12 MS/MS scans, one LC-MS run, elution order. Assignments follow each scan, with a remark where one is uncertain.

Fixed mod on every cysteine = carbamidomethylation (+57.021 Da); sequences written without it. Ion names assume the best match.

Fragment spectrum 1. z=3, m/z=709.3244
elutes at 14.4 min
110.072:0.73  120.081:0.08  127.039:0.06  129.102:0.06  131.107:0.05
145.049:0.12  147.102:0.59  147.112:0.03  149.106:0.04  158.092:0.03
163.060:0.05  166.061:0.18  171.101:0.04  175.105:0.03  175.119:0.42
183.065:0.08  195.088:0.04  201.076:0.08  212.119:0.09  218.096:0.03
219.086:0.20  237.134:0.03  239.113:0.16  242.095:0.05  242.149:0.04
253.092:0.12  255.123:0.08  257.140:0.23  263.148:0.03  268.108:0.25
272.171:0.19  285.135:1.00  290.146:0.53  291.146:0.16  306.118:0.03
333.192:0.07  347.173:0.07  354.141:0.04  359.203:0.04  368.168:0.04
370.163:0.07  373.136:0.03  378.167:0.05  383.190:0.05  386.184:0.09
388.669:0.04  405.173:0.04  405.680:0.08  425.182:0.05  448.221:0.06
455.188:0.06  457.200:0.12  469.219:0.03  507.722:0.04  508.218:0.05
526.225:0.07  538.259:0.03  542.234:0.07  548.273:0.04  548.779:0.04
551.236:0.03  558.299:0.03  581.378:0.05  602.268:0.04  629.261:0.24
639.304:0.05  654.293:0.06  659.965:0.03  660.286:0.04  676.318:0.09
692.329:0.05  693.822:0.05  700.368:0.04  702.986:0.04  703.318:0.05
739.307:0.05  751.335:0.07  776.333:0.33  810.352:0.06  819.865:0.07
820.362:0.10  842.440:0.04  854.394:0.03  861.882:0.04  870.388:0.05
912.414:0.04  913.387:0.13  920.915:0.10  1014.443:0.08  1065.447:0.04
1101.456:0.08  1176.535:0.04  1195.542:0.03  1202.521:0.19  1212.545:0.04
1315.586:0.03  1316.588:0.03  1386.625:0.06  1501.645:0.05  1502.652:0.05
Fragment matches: 175.12 [y1 +R], 290.15 [y2 +D], 405.17 [y3 +D], 542.23 [y4 +H], 629.26 [y5 +S], 776.33 [y6 +F], 388.67 [y6 2+], 913.39 [y7 +H], 457.20 [y7 2+], 1014.44 [y8 +T], 507.72 [y8 2+], 1101.46 [y9 +S], 551.24 [y9 2+], 1202.52 [y10 +T], 1315.59 [y11 +I], 1386.63 [y12 +A], 693.82 [y12 2+], 1501.65 [y13 +D], 751.34 [y13 2+], 819.87 [y14 2+ +H], 870.39 [y15 2+ +T], 920.92 [y16 2+ +T], 659.97 [y17 3+ +H], 285.14 [b2 +FH], 386.18 [b3 +T], 739.31 [b6 +THD], 370.16 [b6 2+], 810.35 [b7 +A], 405.68 [b7 2+], 1212.55 [b11], 158.09 [y1-NH3], 861.88 [y15-NH3 2+], 912.41 [y16-NH3 2+], 368.17 [b3-H2O], 469.22 [b4-H2O], 257.14 [a2], 702.99 [parent-H2O 3+], 703.32 [parent-NH3 3+], 239.11 [int. HT], 253.09 [int. HD], 354.14 [int. THD], 455.19 [int. TTHD], 110.07 [imm. H], 120.08 [imm. F], 820.36 [y14 2+ isotope], 1316.59 [y11 isotope], 1502.65 [y13 isotope]
Match: FHTTHDAITSTHFSHDDR picked at isotope +1
Certainty: 0.99
Mods: none

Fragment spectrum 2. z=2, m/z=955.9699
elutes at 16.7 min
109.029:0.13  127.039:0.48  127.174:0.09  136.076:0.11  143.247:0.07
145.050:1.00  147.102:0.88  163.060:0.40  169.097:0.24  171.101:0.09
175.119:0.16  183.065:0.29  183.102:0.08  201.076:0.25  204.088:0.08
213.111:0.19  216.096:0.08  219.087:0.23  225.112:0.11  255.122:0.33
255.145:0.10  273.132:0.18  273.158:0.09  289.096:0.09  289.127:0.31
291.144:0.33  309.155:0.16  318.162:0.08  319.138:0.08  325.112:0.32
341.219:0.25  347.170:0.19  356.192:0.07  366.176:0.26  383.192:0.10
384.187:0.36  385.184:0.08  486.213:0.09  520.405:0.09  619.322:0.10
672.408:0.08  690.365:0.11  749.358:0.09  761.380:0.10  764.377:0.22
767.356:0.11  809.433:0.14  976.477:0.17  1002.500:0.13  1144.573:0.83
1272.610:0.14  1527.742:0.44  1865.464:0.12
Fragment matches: 175.12 [y1 +R], 619.32 [y6], 690.37 [y7 +A], 761.38 [y8 +A], 976.48 [y10 +SQ], 1144.57 [y12 +PA], 1272.61 [y13 +Q], 1527.74 [y16 +PAS], 764.38 [y16 2+], 169.10 [b2 +PA], 384.19 [b4 +SQ], 767.36 [b8], 366.18 [b4-H2O], 749.36 [b8-H2O], 356.19 [a4]
Match: PASQPASQPASQAASQAASR
Certainty: 0.90
Mods: none

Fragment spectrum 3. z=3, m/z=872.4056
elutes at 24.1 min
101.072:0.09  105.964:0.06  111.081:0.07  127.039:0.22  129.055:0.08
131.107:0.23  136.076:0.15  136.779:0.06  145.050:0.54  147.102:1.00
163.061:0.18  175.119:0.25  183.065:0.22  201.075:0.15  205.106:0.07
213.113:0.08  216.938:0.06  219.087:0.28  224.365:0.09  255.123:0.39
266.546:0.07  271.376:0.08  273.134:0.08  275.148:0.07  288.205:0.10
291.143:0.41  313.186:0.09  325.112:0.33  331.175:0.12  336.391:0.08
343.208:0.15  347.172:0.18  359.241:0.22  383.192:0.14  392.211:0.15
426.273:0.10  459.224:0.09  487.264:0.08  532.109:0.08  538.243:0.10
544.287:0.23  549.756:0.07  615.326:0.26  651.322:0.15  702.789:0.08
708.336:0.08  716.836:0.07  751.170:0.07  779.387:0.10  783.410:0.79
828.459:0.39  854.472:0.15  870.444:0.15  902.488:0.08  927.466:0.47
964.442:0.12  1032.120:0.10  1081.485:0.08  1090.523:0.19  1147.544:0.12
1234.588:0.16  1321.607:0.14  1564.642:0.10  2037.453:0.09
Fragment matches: 175.12 [y1 +R], 343.21 [y3 +PA], 487.26 [y5 +GS], 544.29 [y6 +G], 615.33 [y7 +A], 783.41 [y9 +PA], 392.21 [y9 2+], 870.44 [y10 +S], 927.47 [y11 +G], 1090.52 [y12 +Y], 1147.54 [y13 +G], 1234.59 [y14 +S], 1321.61 [y15 +S], 538.24 [b6], 651.32 [b7 +I], 708.34 [b8 +G], 779.39 [b9 +A], 964.44 [b12 +GGA], 716.84 [y17-NH3 2+], 101.07 [imm. Q], 136.08 [imm. Y]
Match: ASQGHGIGAGGAGSGGASSGYGSPAAGGSPAR picked at isotope +1
Certainty: 0.99
Mods: none

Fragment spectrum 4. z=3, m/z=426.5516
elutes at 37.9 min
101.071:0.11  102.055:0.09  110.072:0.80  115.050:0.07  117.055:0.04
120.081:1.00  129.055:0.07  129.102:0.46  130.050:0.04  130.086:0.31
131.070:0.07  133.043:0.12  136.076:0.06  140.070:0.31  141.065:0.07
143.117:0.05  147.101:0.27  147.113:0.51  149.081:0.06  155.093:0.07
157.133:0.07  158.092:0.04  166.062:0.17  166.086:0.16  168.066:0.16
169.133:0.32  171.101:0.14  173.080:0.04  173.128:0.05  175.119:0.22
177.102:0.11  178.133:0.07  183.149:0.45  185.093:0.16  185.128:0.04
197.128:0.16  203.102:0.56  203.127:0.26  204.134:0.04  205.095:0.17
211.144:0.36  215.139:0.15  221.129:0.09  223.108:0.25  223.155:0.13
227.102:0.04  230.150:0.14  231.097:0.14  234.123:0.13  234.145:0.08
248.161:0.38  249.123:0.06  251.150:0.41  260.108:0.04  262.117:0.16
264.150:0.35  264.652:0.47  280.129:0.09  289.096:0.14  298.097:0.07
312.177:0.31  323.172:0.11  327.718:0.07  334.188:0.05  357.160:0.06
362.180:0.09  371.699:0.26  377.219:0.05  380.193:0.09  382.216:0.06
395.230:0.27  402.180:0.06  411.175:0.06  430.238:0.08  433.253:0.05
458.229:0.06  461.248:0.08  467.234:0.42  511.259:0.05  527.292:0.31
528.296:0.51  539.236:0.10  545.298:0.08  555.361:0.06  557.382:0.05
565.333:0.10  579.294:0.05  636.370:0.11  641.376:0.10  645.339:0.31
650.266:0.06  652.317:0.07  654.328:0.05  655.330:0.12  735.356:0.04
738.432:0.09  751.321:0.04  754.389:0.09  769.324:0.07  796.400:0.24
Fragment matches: 147.11 [y1 +K], 248.16 [y2 +T], 395.23 [y3 +F], 565.33 [y5 +GI], 636.37 [y6 +A], 796.40 [y7 +C], 467.23 [y8 2+ +H], 231.10 [b2 +TE], 769.32 [b7], 129.10 [y1-H2O], 130.09 [y1-NH3], 230.15 [y2-H2O], 377.22 [y3-H2O], 458.23 [y8-H2O 2+], 579.29 [y10-H2O 2+], 751.32 [b7-H2O], 203.10 [a2], 289.10 [int. CAG], 362.18 [int. ELH-H2O], 380.19 [int. ELH], 402.18 [int. CAGI], 102.06 [imm. E], 110.07 [imm. H], 120.08 [imm. F], 133.04 [imm. C(cam)]
Match: TELHCAGIFTK picked at isotope +1
Certainty: 0.99
Mods: only the fixed ones

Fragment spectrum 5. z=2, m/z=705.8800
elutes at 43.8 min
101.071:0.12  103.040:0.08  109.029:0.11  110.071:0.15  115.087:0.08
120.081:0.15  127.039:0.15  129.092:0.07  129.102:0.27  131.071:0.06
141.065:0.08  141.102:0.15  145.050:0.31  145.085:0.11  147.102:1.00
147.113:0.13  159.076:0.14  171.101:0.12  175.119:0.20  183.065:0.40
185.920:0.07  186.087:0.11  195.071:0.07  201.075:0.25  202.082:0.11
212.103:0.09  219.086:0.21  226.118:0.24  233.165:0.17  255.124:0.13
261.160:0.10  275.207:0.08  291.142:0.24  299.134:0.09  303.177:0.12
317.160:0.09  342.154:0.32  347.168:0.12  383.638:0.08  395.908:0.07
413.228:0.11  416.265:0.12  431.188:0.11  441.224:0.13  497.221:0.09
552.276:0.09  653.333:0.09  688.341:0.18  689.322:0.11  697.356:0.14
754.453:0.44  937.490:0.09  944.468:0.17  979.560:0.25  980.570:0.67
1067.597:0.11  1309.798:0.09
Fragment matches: 175.12 [y1 +R], 303.18 [y3 +GA], 416.27 [y4 +L], 754.45 [y7 +PQL], 979.56 [y9 +PQ], 159.08 [b2 +AS], 431.19 [b5 +ANS], 141.07 [b2-H2O], 212.10 [b3-H2O], 101.07 [imm. Q], 980.57 [y9 isotope]
Match: ASANSPQPQLLGAR picked at isotope +1
Certainty: 0.90
Mods: none

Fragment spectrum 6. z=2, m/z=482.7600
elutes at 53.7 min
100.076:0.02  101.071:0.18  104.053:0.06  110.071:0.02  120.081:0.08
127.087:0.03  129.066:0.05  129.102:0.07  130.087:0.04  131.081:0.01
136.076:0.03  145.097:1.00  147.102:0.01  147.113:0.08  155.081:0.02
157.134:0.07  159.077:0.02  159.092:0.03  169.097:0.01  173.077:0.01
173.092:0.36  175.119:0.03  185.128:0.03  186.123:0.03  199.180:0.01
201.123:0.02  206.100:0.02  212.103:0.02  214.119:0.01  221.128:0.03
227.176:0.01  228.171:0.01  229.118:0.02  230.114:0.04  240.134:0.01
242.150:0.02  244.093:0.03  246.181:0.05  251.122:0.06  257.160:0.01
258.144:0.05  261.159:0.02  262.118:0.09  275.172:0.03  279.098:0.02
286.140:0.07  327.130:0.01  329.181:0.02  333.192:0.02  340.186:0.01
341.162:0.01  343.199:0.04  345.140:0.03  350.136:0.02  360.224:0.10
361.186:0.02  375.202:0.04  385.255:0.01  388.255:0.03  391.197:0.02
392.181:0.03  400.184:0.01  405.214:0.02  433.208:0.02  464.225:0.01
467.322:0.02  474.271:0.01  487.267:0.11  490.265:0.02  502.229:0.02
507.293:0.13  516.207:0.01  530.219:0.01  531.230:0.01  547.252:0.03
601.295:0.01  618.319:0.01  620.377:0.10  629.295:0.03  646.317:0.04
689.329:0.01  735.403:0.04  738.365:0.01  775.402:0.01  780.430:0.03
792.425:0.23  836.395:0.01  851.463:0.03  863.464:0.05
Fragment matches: 147.11 [y1 +K], 246.18 [y2 +V], 360.22 [y3 +N], 507.29 [y4 +F], 620.38 [y5 +I], 735.40 [y6 +D], 792.43 [y7 +G], 863.46 [y8 +A], 173.09 [b2 +TA], 230.11 [b3 +G], 345.14 [b4 +D], 129.10 [y1-H2O], 130.09 [y1-NH3], 228.17 [y2-H2O], 343.20 [y3-NH3], 490.27 [y4-NH3], 775.40 [y7-NH3], 155.08 [b2-H2O], 212.10 [b3-H2O], 327.13 [b4-H2O], 145.10 [a2], 101.07 [int. AG-CO], 129.07 [int. AG], 186.12 [int. NV-CO], 201.12 [int. DI-CO], 214.12 [int. NV], 229.12 [int. DI], 244.09 [int. AGD], 261.16 [int. IF], 262.12 [int. FN], 286.14 [int. GDI], 361.19 [int. FNV], 375.20 [int. IFN], 433.21 [int. GDIF], 474.27 [int. IFNV], 120.08 [imm. F]
Match: TAGDIFNVK
Certainty: 0.99
Mods: none | Peptide ends: one end was not made by the enzyme

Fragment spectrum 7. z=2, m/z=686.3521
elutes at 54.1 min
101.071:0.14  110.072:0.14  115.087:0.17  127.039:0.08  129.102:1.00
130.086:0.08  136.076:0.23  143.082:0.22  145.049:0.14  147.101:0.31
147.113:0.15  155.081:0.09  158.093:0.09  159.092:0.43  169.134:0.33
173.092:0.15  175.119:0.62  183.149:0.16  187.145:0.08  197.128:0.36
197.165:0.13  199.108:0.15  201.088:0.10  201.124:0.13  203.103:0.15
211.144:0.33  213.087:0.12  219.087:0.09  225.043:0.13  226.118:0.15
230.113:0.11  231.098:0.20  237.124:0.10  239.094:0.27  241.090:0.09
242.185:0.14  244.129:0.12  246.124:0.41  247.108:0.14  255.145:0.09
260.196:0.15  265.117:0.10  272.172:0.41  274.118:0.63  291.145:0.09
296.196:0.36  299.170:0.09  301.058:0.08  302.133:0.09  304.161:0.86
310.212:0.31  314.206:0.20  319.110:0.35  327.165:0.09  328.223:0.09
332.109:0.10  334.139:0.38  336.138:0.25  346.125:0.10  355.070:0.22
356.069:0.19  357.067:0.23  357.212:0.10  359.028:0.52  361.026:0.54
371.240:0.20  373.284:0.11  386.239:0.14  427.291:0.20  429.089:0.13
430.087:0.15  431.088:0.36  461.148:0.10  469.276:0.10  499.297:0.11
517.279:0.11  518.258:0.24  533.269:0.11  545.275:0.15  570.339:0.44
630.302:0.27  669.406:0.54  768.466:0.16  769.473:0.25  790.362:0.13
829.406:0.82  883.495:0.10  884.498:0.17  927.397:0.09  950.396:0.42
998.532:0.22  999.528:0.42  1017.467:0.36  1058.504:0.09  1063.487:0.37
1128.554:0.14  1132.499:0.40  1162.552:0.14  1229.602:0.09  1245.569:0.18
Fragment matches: 175.12 [y1 +R], 272.17 [y2 +P], 371.24 [y3 +V], 499.30 [y4 +Q], 570.34 [y5 +A], 669.41 [y6 +V], 768.47 [y7 +V], 883.50 [y8 +D], 998.53 [y9 +D], 143.08 [b2 +AA], 244.13 [b3 +T], 158.09 [y1-NH3], 255.15 [y2-NH3], 226.12 [b3-H2O], 115.09 [a2], 101.07 [imm. Q], 769.47 [y7 isotope], 884.50 [y8 isotope], 999.53 [y9 isotope]
Match: AATEDDVVAQVPR picked at isotope +1
Certainty: 0.99
Mods: none

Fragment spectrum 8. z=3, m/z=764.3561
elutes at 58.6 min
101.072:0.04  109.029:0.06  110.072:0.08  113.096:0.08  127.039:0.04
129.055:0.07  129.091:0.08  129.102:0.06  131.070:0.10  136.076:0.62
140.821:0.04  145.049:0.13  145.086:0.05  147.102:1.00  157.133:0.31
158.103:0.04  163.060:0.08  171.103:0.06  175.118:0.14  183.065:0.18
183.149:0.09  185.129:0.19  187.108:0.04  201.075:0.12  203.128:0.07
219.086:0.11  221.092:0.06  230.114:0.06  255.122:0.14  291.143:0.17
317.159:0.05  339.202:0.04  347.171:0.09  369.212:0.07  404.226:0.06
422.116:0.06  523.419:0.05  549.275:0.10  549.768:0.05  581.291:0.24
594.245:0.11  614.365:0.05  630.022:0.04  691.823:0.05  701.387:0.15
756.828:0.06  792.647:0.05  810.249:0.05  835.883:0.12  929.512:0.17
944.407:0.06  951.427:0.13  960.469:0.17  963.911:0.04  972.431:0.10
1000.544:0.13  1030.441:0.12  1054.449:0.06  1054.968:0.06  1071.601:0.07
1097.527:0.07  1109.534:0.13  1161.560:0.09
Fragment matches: 175.12 [y1 +R], 404.23 [y4 +SAA], 614.37 [y6 +PI], 701.39 [y7 +S], 960.47 [y10 +GSD], 1097.53 [y11 +H], 549.28 [y11 2+], 835.88 [y17 2+], 972.43 [y20 2+ +GTD], 185.13 [b2 +AL], 944.41 [b19 2+], 963.91 [y20-NH3 2+], 157.13 [a2], 230.11 [int. SAA], 369.21 [int. PISA], 101.07 [imm. Q], 110.07 [imm. H], 136.08 [imm. Y]
Match: ALYGTDGTQN(deam)ATHGSDSPISAAR
Certainty: 0.65
Other possibilities: ALYGTDGTQ(deam)NATHGSDSPISAAR, 0.20
Positional isomers that this scan does not fully resolve.

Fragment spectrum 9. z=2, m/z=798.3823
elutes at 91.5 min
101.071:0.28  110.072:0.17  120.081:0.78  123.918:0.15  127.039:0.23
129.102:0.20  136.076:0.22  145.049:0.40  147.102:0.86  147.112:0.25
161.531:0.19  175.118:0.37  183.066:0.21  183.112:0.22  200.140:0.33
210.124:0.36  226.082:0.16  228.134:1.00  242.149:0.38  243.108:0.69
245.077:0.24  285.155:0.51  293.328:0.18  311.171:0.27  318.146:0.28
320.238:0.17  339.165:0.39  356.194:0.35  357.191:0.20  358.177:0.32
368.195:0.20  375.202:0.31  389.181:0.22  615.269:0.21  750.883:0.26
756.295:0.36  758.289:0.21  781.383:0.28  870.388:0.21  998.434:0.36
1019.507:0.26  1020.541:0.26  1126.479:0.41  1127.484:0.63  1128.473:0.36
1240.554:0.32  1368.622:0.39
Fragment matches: 175.12 [y1 +R], 756.30 [y5], 1126.48 [y8 +EQL], 228.13 [b2 +LN], 285.16 [b3 +G], 356.19 [b4 +A], 210.12 [b2-H2O], 339.17 [b4-NH3], 200.14 [a2], 242.15 [int. GAI], 243.11 [int. NGA], 101.07 [imm. Q], 136.08 [imm. Y], 1127.48 [y8 isotope]
Match: LNGAIEQLYECER picked at isotope +1
Certainty: 0.95
Other possibilities: LNGAIEQ(deam)LYECER, 0.05
The extra dalton could be deamidation or an isotope peak.
Mods: only the fixed ones

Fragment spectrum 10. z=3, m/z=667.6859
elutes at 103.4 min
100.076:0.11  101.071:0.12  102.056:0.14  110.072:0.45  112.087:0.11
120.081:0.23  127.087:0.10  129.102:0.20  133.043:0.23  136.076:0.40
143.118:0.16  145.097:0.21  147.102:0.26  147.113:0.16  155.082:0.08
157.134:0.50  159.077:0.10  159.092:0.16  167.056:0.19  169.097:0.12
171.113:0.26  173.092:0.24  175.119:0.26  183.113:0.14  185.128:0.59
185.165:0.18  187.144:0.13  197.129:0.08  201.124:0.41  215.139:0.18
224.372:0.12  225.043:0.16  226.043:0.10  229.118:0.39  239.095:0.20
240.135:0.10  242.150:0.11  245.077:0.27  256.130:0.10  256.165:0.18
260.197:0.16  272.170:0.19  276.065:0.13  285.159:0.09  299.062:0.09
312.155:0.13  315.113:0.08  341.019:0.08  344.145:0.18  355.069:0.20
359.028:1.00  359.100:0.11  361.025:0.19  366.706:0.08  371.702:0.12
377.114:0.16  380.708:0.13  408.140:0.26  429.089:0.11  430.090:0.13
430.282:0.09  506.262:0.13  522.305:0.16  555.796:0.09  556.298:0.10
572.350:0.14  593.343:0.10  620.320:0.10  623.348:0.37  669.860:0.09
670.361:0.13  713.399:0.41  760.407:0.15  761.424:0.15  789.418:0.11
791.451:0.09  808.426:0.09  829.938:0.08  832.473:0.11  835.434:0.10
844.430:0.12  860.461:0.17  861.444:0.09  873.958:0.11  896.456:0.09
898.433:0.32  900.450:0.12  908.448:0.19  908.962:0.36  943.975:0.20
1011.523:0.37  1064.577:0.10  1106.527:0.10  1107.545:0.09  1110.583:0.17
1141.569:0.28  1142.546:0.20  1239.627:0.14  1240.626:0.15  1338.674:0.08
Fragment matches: 175.12 [y1 +R], 522.31 [y4 +SIF], 623.35 [y5 +T], 760.41 [y6 +H], 380.71 [y6 2+], 808.43 [y13 2+], 908.45 [y15 2+ +EA], 943.98 [y16 2+ +A], 185.13 [b2 +LA], 1141.57 [b10], 1240.63 [b11 +V], 371.70 [y6-H2O 2+], 835.43 [y14-NH3 2+], 157.13 [a2], 102.06 [imm. E], 110.07 [imm. H], 112.09 [imm. R-NH3], 120.08 [imm. F], 159.09 [imm. W]
Match: LAEATRPTWDVHTSIFR picked at isotope +1
Certainty: 0.98
Mods: none

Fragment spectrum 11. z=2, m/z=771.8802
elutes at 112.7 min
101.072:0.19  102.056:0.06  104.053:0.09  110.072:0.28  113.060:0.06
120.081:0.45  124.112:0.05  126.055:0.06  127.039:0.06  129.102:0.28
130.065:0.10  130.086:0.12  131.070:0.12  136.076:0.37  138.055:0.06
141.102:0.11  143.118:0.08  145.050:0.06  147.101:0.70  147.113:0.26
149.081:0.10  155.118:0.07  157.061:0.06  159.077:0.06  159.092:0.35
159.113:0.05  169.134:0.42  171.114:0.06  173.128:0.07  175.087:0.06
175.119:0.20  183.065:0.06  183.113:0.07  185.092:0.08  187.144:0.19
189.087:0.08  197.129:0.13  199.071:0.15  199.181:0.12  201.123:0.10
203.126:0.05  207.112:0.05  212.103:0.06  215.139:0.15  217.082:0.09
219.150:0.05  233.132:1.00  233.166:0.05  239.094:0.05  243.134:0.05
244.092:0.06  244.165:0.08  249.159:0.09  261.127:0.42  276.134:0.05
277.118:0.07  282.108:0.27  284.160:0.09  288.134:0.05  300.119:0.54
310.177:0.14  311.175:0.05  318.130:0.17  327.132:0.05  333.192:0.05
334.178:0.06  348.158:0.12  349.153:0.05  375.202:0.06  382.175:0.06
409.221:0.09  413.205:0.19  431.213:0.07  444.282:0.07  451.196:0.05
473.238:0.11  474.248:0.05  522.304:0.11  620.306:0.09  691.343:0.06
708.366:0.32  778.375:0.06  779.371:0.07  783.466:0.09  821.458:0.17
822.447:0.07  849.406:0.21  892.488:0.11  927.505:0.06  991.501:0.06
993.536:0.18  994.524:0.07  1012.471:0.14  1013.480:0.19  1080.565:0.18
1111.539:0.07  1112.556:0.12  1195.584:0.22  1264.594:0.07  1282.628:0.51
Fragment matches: 147.11 [y1 +K], 310.18 [y2 +Y], 473.24 [y3 +Y], 620.31 [y4 +F], 691.34 [y5 +A], 778.38 [y6 +S], 849.41 [y7 +A], 1012.47 [y8 +Y], 1111.54 [y9 +V], 217.08 [b2 +DT], 318.13 [b3 +T], 431.21 [b4 +L], 129.10 [y1-H2O], 130.09 [y1-NH3], 199.07 [b2-H2O], 300.12 [b3-H2O], 413.21 [b4-H2O], 189.09 [a2], 334.18 [int. VYA], 382.18 [int. AFY], 120.08 [imm. F], 136.08 [imm. Y], 1013.48 [y8 isotope]
Match: DTTLVYASAFYYK picked at isotope +1
Certainty: 0.99
Mods: none

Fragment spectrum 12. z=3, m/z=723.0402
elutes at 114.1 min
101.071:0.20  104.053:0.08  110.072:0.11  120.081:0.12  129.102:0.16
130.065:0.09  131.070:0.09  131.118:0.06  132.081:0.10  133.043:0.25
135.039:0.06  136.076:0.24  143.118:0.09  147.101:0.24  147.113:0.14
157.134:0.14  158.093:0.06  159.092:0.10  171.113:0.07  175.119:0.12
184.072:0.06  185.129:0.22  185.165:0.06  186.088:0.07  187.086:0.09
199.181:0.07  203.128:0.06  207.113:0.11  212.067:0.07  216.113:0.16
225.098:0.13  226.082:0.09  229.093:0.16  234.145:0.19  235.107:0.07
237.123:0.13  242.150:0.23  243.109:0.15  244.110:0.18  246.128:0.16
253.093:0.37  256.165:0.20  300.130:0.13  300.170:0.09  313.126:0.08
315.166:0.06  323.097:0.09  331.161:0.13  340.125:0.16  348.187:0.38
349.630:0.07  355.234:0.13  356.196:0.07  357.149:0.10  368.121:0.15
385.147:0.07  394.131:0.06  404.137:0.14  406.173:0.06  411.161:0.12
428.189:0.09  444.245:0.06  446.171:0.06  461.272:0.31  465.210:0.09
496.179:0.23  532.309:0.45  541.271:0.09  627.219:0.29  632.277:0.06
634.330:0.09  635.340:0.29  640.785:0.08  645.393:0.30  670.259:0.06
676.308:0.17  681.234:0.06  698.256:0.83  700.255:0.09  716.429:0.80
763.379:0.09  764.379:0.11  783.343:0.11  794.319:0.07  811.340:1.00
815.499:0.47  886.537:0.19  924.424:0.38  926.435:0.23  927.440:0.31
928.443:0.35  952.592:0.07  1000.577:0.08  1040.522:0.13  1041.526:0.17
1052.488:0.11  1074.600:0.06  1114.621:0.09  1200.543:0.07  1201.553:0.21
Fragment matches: 147.11 [y1 +K], 234.15 [y2 +S], 348.19 [y3 +N], 461.27 [y4 +L], 532.31 [y5 +A], 645.39 [y6 +L], 716.43 [y7 +A], 815.50 [y8 +V], 886.54 [y9 +A], 1000.58 [y10 +N], 1114.62 [y11 +N], 253.09 [b2 +DH], 368.12 [b3 +D], 496.18 [b4 +Q], 627.22 [b5 +M], 698.26 [b6 +A], 349.63 [b6 2+], 811.34 [b7 +L], 406.17 [b7 2+], 924.42 [b8 +I], 1052.49 [b9 +Q], 640.79 [b11 2+ +NN], 676.31 [b12 2+ +A], 129.10 [y1-H2O], 331.16 [y3-NH3], 444.25 [y4-NH3], 681.23 [b6-NH3], 794.32 [b7-NH3], 632.28 [b11-NH3 2+], 225.10 [a2], 340.13 [a3], 670.26 [a6], 783.34 [a7], 143.12 [int. AV-CO], 157.13 [int. AL-CO], 158.09 [int. NA-CO], 171.11 [int. AV], 185.13 [int. AL], 186.09 [int. NA], 229.09 [int. NN], 242.15 [int. IQ], 243.11 [int. QN], 256.17 [int. ALA], 300.13 [int. NNA], 315.17 [int. LNS], 355.23 [int. LIQ], 357.15 [int. QNN], 428.19 [int. QNNA], 446.17 [int. DQMA], 101.07 [imm. Q], 104.05 [imm. M], 110.07 [imm. H]
Match: DHDQMALIQNNAVALALNSK picked at isotope +1
Certainty: 0.99
Mods: none

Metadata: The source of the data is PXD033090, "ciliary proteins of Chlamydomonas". Organism(s): Chlamydomonas reinhardtii. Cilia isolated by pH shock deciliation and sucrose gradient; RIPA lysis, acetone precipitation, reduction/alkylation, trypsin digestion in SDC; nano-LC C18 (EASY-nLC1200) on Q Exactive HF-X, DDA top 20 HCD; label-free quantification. Recorded for this sample: strain: 21gr (CC-1690, mt+); genotype: wild type; material: cilia. Proteolysis: trypsin. The method of fragmentation was HCD.